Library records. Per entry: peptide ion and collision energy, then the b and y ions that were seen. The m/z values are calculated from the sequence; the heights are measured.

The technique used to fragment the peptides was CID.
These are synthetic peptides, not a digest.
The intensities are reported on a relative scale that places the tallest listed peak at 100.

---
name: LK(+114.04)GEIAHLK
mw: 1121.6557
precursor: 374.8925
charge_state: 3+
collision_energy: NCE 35
mz: [147.113,199.132,234.650,260.197,271.650,291.192,356.229,363.711,384.224,397.256,432.240,468.293,488.782,505.293,542.293,581.377,655.377,726.414,767.441]
intensity: [2,3,3,5,6,9,100,11,10,9,7,18,2,28,8,7,3,1,4]
assignment: ["y1","y3++","y4++","y2","b4++","y5++","b2","b6++","y7++","y3","b7++","y4","b8++","y8++","b4","y5","b5","b6","y7"]

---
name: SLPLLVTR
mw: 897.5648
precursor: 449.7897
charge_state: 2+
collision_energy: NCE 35
mz: [201.123,276.167,349.732,375.235,488.319,524.344,623.413,698.456]
intensity: [6,1,100,3,2,2,1,23]
assignment: ["b2","y2","y6++","y3","y4","b5","b6","y6"]

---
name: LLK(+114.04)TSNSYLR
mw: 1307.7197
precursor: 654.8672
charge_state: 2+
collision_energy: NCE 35
mz: [227.175,288.203,326.674,451.266,469.313,538.298,541.783,570.361,598.325,739.373,771.436,840.421,858.468,1021.531,1082.559,1134.615]
intensity: [2,3,1,7,44,8,100,8,23,29,2,73,1,2,15,4]
assignment: ["b2","y2","y5++","y3","b3","y4","y8++","b4","y9++","y6","b6","y7","b7","b8","y8","b9"]

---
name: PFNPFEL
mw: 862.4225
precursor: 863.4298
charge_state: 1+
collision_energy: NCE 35
mz: [245.128,359.171,408.213,456.224,505.266,603.293,619.309,732.335,766.377]
intensity: [3,36,3,5,71,14,30,100,2]
assignment: ["b2","b3","y3","b4","y4","b5","y5","b6","y6"]

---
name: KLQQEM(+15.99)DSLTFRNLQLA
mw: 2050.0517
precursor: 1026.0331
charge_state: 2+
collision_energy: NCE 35
mz: [370.245,444.282,481.775,498.303,558.325,627.346,669.324,712.864,714.426,747.375,774.381,777.385,804.396,841.414,860.938,861.494,889.408,905.444,924.967,961.986,962.542,976.440,981.509,1075.626,1089.525,1162.658,1190.572,1277.685,1337.641,1424.720,1493.742,1553.763,1607.785,1681.821,1720.869,1809.880,1922.964]
intensity: [3,1,2,1,2,6,2,2,24,4,3,1,9,3,20,33,56,6,45,13,37,12,100,12,8,95,6,14,9,14,4,7,2,6,3,1,1]
assignment: ["b3","y4","y8++","b4","y5","b5","b11++","y12++","y6","b12++","b6","y13++","b13++","y14++","b14++","y7","b7","y15++","b15++","y16++","y8","b8","b16++","y9","b9","y10","b10","y11","b11","y12","b12","y13","b13","y14","b14","y15","y16"]

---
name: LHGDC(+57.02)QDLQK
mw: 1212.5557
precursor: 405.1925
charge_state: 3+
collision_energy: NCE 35
mz: [147.113,194.631,212.103,251.150,252.145,275.171,292.118,308.172,316.174,356.148,388.255,396.189,413.661,423.199,453.703,470.203,482.214,503.282,534.232,583.229,631.341,711.288,826.315]
intensity: [32,2,2,6,5,13,38,8,10,100,83,21,32,16,3,29,2,89,98,11,17,5,6]
assignment: ["y1","y3++","b4++","b2","y4++","y2","b5++","b3","y5++","b6++","y3","y6++","b7++","b4","y7++","b8++","y8++","y4","b9++","b5","y5","b6","b7"]

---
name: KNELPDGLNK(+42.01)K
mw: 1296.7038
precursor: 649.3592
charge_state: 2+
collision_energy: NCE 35
mz: [243.145,291.666,317.218,372.188,407.227,431.261,434.232,463.769,485.272,491.254,544.345,576.306,582.325,585.312,601.367,697.352,716.394,754.373,813.446,867.457,926.531,981.500,1055.573,1151.605,1169.616]
intensity: [5,1,5,5,2,9,1,2,22,1,4,7,4,9,41,32,4,2,100,7,16,6,11,12,36]
assignment: ["b2","b5++","y2","b3","y7++","y3","b8++","y8++","b4","b9++","y4","b10++","b5","y10++","y5","b6","y6","b7","y7","b8","y8","b9","y9","b10","y10"]

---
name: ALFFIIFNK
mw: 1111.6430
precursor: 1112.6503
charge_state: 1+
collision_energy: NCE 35
mz: [332.197,408.224,479.265,521.308,592.349,634.392,705.433,781.461,852.502,928.529,966.545]
intensity: [12,39,58,52,100,22,78,26,25,33,16]
assignment: ["b3","y3","b4","y4","b5","y5","b6","y6","b7","y7","b8"]

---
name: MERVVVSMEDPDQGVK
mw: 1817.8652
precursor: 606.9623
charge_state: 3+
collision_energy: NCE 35
mz: [261.090,303.203,308.168,322.174,357.702,379.688,401.218,417.191,431.261,444.209,466.738,509.729,516.260,531.260,546.288,553.245,588.773,615.328,637.299,643.341,652.314,694.813,714.397,758.368,779.898,787.353,801.429,836.887,844.420,887.411,932.469,1018.451,1061.512,1105.483,1176.539]
intensity: [3,6,1,21,8,16,6,5,4,10,22,21,3,76,10,35,98,14,2,77,2,6,39,92,4,6,21,100,2,53,15,5,8,6,7]
assignment: ["b2","y3","b5++","y6++","b6++","y7++","b7++","b3","y4","y8++","b8++","y9++","b4","b9++","y5","y10++","b10++","b5","b11++","y6","y12++","b12++","b6","y7","y14++","b14++","b7","b15++","y15++","y8","b8","y9","b9","y10","b10"]

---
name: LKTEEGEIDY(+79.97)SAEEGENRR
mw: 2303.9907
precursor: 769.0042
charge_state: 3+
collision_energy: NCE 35
mz: [242.186,316.167,380.688,445.263,472.277,601.319,631.327,645.759,703.273,759.815,760.370,824.336,852.847,917.368,981.889,1015.494,1032.413,1290.511]
intensity: [3,2,3,1,1,4,2,12,2,4,4,1,27,6,13,3,100,2]
assignment: ["b2","y5++","y6++","y3","b4","b5","y5","y10++","y11++","y12++","y6","y13++","y14++","y15++","y16++","b9","y17++","y10"]

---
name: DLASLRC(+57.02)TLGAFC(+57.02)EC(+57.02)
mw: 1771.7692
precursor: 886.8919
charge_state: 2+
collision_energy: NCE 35
mz: [308.091,468.122,579.800,615.190,653.335,656.373,686.227,733.350,737.318,743.249,772.836,797.871,816.403,829.378,856.333,917.451,957.380,1030.535,1087.556,1117.411,1158.594,1273.512,1305.662,1386.596,1465.693,1473.628,1594.735]
intensity: [9,30,2,53,3,12,10,2,12,52,6,11,7,7,25,20,5,78,20,10,100,9,58,3,12,3,6]
assignment: ["y2","y3","b11++","y4","b12++","b6","y5","b13++","y12++","y6","y13++","b14++","b7","y14++","y7","b8","y8","b9","b10","y9","b11","y10","b12","y11","b13","y12","b14"]

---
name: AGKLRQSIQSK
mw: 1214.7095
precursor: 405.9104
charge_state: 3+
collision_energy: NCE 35
mz: [129.066,147.113,185.626,234.145,257.161,263.677,327.706,345.693,362.203,370.245,371.222,423.743,427.764,475.287,480.285,491.793,526.346,535.309,544.333,562.320,572.844,654.405,690.378,741.437,854.521]
intensity: [22,5,6,8,3,11,43,4,8,8,4,25,13,4,100,20,16,33,89,7,92,1,3,1,5]
assignment: ["b2","y1","b4++","y2","b3","b5++","b6++","y6++","y3","b4","b7++","y7++","b8++","y4","y8++","b9++","b5","b10++","y9++","y5","y10++","b6","y6","b7","b8"]